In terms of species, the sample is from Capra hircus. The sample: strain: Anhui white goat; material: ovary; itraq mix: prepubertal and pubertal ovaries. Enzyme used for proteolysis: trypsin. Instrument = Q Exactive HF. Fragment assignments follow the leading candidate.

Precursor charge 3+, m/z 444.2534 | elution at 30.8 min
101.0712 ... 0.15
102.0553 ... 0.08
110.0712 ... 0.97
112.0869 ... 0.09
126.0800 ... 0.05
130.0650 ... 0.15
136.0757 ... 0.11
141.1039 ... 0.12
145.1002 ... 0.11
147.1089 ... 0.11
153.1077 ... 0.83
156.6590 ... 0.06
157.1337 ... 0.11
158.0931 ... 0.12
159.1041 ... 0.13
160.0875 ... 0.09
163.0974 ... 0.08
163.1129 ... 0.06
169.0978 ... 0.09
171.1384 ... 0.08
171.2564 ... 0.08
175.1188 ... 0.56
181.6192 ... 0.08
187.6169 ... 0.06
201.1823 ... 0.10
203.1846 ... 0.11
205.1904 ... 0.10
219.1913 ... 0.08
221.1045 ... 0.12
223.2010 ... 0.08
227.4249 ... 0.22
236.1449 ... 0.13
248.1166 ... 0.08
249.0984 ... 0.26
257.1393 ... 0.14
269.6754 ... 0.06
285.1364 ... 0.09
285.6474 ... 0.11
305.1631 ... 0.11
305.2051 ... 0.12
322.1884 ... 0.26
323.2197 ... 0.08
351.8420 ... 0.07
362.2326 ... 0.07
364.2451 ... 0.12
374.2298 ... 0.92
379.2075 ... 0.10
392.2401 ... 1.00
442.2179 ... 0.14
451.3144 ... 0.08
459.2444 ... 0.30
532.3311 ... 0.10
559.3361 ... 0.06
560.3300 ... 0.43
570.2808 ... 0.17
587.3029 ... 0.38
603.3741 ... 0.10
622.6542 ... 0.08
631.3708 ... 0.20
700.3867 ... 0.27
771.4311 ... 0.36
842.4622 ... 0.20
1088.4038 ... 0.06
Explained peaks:
ion	m/z
b1	392.24
Imm-H	110.07
y1	175.12
b3	560.33
y4	587.30
y6	771.43
y3	459.24
y5	700.39
y2	322.19
b4	631.37
y7	842.46
y4-NH3	570.28
Imm-Q	101.07
internal HF-CO	257.14
y3-NH3	442.22
y1-NH3	158.09
a1	364.25
y2-NH3	305.16
internal LQH	379.21
a4	603.37
internal PA	169.10
internal HF	285.14
Imm-R-NH3	112.09
Matches:
#1 (+304.21)-SPAALQHFR: 99%
Chemical formula: C53[13C]7H95N18[15N]O15
Precursor error: -5.7 ppm
Share of listed intensity explained: 54%
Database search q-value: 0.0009